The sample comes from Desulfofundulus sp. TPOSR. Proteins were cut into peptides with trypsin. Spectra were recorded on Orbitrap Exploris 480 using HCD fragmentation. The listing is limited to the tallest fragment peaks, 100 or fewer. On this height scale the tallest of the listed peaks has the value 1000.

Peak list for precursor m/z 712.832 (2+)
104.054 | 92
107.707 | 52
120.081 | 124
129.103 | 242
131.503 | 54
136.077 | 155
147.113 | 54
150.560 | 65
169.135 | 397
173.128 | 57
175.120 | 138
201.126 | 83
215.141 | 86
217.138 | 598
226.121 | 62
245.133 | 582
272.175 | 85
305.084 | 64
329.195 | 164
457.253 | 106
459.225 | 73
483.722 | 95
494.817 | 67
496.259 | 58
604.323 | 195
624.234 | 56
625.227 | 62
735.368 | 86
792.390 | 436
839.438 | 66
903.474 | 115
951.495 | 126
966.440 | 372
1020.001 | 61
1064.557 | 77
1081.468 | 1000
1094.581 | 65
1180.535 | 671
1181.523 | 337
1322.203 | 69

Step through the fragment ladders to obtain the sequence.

The precursor at m/z 712.832, charge 2+, has a neutral mass of 1423.649 Da.

Take water plus a proton (19.018) as the start and read the y series from the C-terminus:
y1 175.120: +156.102 = R
y2 272.175: +97.055 = P
y3 329.195: +57.020 = G
y4 457.253: +128.058 = Q
y5 604.323: +147.070 = F
y6 735.368: +131.045 = M
y7 792.390: +57.022 = G
y8 966.440: +174.050 = C(+71.04)
y9 1081.468: +115.028 = D
y10 1180.535: +99.067 = V
Between the last y ion and the whole peptide (MH+): 244.12 = maybe F + P, or L/I + M; order not shown

b ions read from the N-terminal end; the starting point is a proton (1.007):
b2 245.133: +244.126 = maybe F + P, or L/I + M; order not shown
b4 459.225: +214.092 = maybe D + V; order not shown

These singly charged ions give only part of the sequence: (244.126 Da)VDC[Propionamide]GMFQGPR.

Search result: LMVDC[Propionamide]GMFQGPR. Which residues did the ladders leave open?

The gap of 244.126 is LM, calculated 244.125.
The peptide's calculated mass is 1423.641 Da.

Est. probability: 0.99
Identified fragments:
1081.47 y_9
1180.54 y_10
217.14 a_2
245.13 b_2
792.39 y_7
966.44 y_8
604.32 y_5
329.20 y_3
175.12 y_1
120.08 immonium F
457.25 y_4
483.72 y_8 2+
104.05 immonium M
735.37 y_6
272.18 y_2
459.23 b_4